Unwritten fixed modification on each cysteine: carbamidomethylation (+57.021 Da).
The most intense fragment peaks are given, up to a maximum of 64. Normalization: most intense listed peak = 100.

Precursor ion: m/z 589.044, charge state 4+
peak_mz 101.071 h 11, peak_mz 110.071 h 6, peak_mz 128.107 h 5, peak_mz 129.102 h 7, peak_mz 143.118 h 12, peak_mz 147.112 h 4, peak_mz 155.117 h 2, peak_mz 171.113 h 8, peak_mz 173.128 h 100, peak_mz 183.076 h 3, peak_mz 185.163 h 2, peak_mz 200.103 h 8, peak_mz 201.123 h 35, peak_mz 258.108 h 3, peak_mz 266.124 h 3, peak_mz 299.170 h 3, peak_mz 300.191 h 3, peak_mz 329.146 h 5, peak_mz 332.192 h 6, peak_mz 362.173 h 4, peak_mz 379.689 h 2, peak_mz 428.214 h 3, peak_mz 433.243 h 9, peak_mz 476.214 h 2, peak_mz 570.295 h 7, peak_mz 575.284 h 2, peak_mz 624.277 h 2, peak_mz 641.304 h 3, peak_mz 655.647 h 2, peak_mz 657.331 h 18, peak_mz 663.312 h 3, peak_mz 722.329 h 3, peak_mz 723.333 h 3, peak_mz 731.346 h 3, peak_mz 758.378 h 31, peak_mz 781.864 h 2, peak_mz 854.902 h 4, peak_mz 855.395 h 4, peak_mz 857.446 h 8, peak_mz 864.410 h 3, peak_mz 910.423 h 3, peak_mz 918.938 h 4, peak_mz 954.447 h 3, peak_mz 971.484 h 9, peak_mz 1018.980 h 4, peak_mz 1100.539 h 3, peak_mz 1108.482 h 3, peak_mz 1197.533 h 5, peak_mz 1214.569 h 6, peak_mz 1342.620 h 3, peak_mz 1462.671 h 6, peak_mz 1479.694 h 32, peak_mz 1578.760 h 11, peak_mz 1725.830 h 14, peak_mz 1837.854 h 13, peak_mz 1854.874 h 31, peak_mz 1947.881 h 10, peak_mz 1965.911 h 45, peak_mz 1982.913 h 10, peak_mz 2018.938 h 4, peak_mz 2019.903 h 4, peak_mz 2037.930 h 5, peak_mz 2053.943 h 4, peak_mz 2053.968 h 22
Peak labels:
173.13: a(2)
1965.91: y(17)-NH3
201.12: b(2)
1479.69: y(13)
758.38: y(7)
1854.87: y(16)
2053.97: y(18)
657.33: y(6)
1725.83: y(15)
1837.85: y(16)-NH3
143.12: int(VA-CO)
101.07: immonium Q
1578.76: y(14)
1982.91: y(17)
433.24: y(4)
971.48: y(9)
171.11: int(VA)
200.10: int(AQ)
857.45: y(8)
570.30: y(5)
129.10: y(1)-H2O
1214.57: y(11)
1462.67: y(13)-NH3
110.07: immonium H
332.19: y(3)
1197.53: y(11)-NH3
329.15: int(AQE)
918.94: y(16)-H2O++
1018.98: y(18)-NH3++
854.90: y(15)-NH3++
147.11: y(1)
731.35: y(13)-H2O++
428.21: int(VAQE)
300.19: b(3)
266.12: int(HQ)
299.17: int(VAQ)
1100.54: y(10)
663.31: y(12)-NH3++
258.11: int(QE)
1342.62: y(12)
476.21: int(AQEF)
379.69: y(7)++
Peptide call: TVVAQEFVHQNENVTSHTGQK (99%)
Calculated mass: 2352.1458 Da; Backbone bonds with an ion: 18 of 20; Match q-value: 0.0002; Measured neutral mass: 2352.147 Da

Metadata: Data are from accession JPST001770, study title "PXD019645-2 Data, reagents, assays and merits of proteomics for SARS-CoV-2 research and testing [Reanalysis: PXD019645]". Proteins were digested with trypsin. Which instrument? Orbitrap Fusion Lumos.